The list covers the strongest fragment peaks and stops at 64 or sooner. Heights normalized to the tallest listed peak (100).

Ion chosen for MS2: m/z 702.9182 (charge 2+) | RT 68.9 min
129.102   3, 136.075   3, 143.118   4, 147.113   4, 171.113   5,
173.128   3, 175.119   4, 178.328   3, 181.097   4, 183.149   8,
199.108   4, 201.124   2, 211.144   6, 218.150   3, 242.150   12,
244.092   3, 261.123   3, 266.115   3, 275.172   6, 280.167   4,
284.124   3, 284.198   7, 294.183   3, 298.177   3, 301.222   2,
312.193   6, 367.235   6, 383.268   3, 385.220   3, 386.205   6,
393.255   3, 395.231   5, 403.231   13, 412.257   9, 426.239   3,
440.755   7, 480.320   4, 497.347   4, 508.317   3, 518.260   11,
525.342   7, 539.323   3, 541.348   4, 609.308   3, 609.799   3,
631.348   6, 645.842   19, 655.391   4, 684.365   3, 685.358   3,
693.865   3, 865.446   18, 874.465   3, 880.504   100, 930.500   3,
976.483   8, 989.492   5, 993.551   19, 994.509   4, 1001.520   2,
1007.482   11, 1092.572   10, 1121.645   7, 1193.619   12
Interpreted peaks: y1 +R at 175.119, y5 at 541.348, y6 +N at 655.391, y8 +PQ at 880.504, y8^2+ at 440.755, y10 +QL at 1121.645, b2 +GL at 171.113, b3 +L at 284.198, b4 +Q at 412.257, b5 +L at 525.342, b4-NH3 at 395.231, b5-NH3 at 508.317, a2 at 143.118, a5 at 497.347, PAVV internal at 367.235
Candidates, best first: {"GLLQLPQNPAVVR": "secure, 99%"}
Modifications: none
Elemental formula: C63H109N19O17
Calculated mass: 1403.8249 Da
Precursor mass error: -2.2 ppm
Precursor neutral mass: 1403.822 Da

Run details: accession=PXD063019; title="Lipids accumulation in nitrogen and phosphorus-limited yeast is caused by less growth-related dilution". The study's record names Yarrowia lipolytica and Rhodotorula toruloides. The sample: strain: IFO0880; material: cells; method: label-free data-dependent acquisition, Orbitrap Fusion Lumos. The enzyme used for digestion was trypsin. The technique used to fragment the peptides was HCD.